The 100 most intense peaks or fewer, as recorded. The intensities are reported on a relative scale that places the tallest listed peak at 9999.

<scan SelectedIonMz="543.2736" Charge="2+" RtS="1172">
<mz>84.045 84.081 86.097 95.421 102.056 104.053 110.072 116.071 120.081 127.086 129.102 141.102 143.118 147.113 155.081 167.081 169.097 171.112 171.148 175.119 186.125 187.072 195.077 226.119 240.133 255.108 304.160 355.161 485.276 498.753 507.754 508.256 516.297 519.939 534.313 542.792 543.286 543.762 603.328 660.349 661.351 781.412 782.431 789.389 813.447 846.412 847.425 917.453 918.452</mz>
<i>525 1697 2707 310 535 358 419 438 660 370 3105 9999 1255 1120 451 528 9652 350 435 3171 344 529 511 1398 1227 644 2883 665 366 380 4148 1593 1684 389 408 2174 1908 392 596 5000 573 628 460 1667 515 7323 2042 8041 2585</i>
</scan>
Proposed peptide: APAGEGSPMLR (prob. 0.99)
Mods: none | Calculated mass: 1084.5335 Da | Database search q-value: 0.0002 | Species: Caulobacter vibrioides | Neutral mass: 1084.533 Da | Termini: one end was not made by the enzyme | Order not shown by the fragments: P8-L10
Matched peaks:
imm(E-H2O) 84.05
imm(L/I) 86.10
imm(E) 102.06
imm(M) 104.05
a2 141.10
b2 169.10
y1 175.12
internal-GE 187.07
internal-PAG 226.12
b3 240.13
internal-PAGE 355.16
y10-H2O^2 498.75
y10^2 507.75
y10^2 isotope 508.26
y4 516.30
y5 603.33
y6 660.35
y6 isotope 661.35
y7 789.39
y8 846.41
y9 917.45
y9 isotope 918.45

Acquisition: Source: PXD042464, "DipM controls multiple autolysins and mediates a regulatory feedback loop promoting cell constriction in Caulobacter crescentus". Source organism: Caulobacter vibrioides. Sample details: strain: NA1000 derivative; material: cells; extract: anti-FLAG co-immunoprecipitation after formaldehyde crosslinking. Digestion was done with trypsin. Note that the data were acquired on Q Exactive Plus with HCD fragmentation.